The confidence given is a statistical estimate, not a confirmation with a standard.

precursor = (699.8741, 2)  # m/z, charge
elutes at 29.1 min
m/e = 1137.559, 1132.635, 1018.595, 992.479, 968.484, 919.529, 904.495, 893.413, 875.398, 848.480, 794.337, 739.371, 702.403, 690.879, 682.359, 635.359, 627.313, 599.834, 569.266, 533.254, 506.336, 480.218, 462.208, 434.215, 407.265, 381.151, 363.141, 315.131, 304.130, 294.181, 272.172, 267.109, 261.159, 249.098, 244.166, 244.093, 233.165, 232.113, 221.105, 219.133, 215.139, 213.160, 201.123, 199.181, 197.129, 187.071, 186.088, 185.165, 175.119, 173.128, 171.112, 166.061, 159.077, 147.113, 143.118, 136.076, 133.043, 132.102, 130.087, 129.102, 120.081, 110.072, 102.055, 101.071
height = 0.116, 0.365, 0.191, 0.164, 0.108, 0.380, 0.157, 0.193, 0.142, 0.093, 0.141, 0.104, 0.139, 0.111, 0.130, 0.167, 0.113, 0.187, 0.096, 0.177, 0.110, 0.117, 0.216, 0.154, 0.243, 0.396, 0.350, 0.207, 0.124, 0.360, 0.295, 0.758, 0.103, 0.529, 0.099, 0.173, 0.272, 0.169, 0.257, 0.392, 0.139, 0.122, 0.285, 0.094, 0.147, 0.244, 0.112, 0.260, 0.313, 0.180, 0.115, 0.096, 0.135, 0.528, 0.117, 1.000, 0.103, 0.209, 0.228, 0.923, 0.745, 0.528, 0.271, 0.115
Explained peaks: {"y_1": 147.113, "y_2": 294.181, "y_3": 407.265, "y_4": 506.336, "y_7": 848.480, "y_8": 919.529, "y_9": 1018.595, "y_10": 1132.635, "y_11^2": 635.359, "b_2": 267.109, "b_3": 381.151, "b_4": 480.218, "b_7": 794.337, "b_8": 893.413, "b_9": 992.479, "y_1-H2O": 129.102, "y_1-NH3": 130.087, "b_2-H2O": 249.098, "b_3-H2O": 363.141, "b_4-H2O": 462.208, "b_8-H2O": 875.398, "a_1": 102.055, "VA-CO internal": 143.118, "VA internal": 171.112, "VL-CO internal": 185.165, "VL internal": 213.160, "LF-CO internal": 233.165, "EN internal": 244.093, "LF internal": 261.159, "AEN internal": 315.131, "imm H": 110.072, "imm F": 120.081}
Likeliest peptide: EHNVAENVVLFK
Assignment confidence: 0.99
Modified residues: none; Molecular formula: C63H99N17O19; Monoisotopic mass: 1397.7303 Da; Error: +2.4 ppm; Intensity explained: 61%; Bond coverage: 10 of 11; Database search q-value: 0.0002; Residues whose order the peaks leave open: E6-N7

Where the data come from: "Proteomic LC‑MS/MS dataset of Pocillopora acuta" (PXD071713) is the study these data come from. Organism: Pocillopora acuta. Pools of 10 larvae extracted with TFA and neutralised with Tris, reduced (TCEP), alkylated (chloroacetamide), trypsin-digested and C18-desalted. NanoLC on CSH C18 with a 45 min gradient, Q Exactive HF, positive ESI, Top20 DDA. Sample conditions: material: whole larvae (pool of 10); time: stage 4 settler. Enzyme: trypsin. The spectra come from Q Exactive HF, and fragmentation was by HCD.